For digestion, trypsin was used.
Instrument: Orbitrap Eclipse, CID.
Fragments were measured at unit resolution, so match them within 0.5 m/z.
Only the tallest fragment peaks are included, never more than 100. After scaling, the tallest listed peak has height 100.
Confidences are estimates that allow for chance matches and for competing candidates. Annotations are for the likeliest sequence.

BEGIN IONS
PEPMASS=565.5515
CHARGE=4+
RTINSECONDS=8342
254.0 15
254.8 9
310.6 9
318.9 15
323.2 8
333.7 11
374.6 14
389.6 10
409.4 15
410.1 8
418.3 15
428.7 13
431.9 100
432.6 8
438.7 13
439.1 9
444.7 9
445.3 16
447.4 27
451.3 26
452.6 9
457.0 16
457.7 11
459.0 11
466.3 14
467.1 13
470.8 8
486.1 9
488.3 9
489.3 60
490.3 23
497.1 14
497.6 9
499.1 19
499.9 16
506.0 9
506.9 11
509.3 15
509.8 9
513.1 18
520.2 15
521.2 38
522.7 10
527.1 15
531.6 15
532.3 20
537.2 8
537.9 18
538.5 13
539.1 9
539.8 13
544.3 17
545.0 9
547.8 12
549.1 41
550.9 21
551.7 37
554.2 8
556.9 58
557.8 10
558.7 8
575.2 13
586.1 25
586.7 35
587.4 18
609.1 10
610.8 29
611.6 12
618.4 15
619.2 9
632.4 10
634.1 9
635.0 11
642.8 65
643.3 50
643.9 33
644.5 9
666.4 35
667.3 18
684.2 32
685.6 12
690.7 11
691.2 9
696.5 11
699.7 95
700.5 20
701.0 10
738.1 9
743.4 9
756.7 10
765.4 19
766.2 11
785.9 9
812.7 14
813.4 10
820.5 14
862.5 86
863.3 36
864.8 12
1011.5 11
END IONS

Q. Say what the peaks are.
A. y3 +SFR = 409.4, y4 +E = 538.5, y6 +GA = 666.4, y7 +V = 765.4, y8 +P = 862.5, y8 2+ = 431.9, y9 2+ +L = 488.3, y10 2+ +I = 545.0, y11 2+ +M(ox) = 618.4, y13 2+ +EF = 756.7, y14 2+ +Q = 820.5, b1 +(tmtpro)-L = 418.3, b2 +A = 489.3, b8 2+ = 642.8, b9 2+ +L = 699.7, b2 isotope = 490.3, y6 isotope = 667.3, y8 isotope = 863.3

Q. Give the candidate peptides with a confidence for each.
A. (tmtpro)-LAMQEFM(ox)ILPVGAESFR [0.90]; else (tmtpro)-LAM(ox)QEFMILPVGAESFR [0.05]
These differ only in where the modification sits.

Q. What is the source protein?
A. Gamma-enolase (Eno2, P17183), residues 163 to 179.

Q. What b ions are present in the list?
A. b1, b2, b8 and b9.